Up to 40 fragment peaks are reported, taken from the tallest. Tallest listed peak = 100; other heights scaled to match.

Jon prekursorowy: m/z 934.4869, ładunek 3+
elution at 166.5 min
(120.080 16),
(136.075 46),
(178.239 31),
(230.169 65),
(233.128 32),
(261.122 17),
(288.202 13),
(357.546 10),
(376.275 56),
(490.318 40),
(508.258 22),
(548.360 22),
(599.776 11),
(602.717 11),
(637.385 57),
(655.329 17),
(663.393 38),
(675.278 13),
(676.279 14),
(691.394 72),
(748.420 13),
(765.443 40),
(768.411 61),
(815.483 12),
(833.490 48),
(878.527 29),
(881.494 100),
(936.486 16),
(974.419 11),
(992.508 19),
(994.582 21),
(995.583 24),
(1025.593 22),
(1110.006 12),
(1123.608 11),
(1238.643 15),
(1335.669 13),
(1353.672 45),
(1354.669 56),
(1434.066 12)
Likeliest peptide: (tmt)-YDFLIIEDDPYYFLQFNK(tmt), almost certain
Formula: C131[13C]8H195N23[15N]2O36 | Mass error: -0.6 ppm | Intensity explained: 68% | Bonds covered: 13 of 17 | Organism: Felis catus | Order taken from the database: Y1-D2, E7-D8, P10-Y12
Fragment matches:
b_5 881.494
tag ion 230.169
b_4 768.411
y_3 637.385
y_1 376.275
b_9 13C 1354.669
Imm-Y 136.075
b_9 1353.672
y_4 765.443
y_2 490.318
int. PY-CO 233.128
y_5 878.527
b_6 13C 995.583
b_2 508.258
y_6 1025.593
b_6 994.582
b_3 655.329
int. PY 261.122
Imm-F 120.080
b_8 1238.643
b_9-H2O 1335.669
y_4-NH3 748.420

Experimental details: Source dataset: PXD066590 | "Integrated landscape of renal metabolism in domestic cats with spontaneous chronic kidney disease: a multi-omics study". Species: Felis catus. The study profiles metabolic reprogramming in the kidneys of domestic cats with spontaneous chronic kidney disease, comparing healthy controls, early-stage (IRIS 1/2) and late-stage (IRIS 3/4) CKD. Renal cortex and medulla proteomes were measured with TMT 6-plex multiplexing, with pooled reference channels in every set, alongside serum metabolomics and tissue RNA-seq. The protease here was trypsin. Which instrument? Orbitrap Fusion Lumos.